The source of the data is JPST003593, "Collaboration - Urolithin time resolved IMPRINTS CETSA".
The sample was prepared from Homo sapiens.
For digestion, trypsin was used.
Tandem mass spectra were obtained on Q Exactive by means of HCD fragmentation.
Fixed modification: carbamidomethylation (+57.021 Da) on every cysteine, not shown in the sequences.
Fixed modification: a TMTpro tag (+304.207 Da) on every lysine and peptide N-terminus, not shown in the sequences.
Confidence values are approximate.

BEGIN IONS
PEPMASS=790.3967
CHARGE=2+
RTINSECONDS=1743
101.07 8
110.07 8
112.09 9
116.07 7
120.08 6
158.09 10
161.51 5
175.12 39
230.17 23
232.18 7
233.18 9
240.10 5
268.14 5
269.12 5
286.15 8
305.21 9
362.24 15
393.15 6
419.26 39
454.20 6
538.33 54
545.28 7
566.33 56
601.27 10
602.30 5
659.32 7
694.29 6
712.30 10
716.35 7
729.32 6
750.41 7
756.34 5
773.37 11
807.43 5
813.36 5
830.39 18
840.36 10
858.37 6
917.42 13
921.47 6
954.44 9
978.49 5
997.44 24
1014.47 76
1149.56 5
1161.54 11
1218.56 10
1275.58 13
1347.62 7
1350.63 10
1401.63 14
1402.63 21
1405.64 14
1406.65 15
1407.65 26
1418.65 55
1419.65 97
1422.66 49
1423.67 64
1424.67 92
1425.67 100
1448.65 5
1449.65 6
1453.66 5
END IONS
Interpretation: GGFPSGGGGGGGQQR (confidence 99%)
Mods: only the fixed ones | Monoisotopic mass: 1578.7824 Da | Precursor mass error: -2.2 ppm | Matched intensity: 40% | Bond coverage: 12 of 14 | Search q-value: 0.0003 | Source protein: RNA-binding protein FUS (FUS, P35637) | Location: 408-422 | Taxon: Homo sapiens
What each peak is: Q immonium (101.07); R-17 immonium (112.09); F immonium (120.08); y1-17 (158.09); y1 (175.12); y2-17 (286.15); tag ion (305.21); b1 (362.24); b2 (419.26); a3 (538.33); y5 (545.28); b3 (566.33); y14-17^2+ (601.27); y6 (602.30); y7 (659.32); y8 (716.35); b5 (750.41); y9-17 (756.34); y9 (773.37); b6 (807.43); y10-17 (813.36); y10 (830.39); y11 (917.42); b8 (921.47); b9 (978.49); y12-17 (997.44); y12 (1014.47); b12 (1149.56); y13 (1161.54); y14 (1218.56)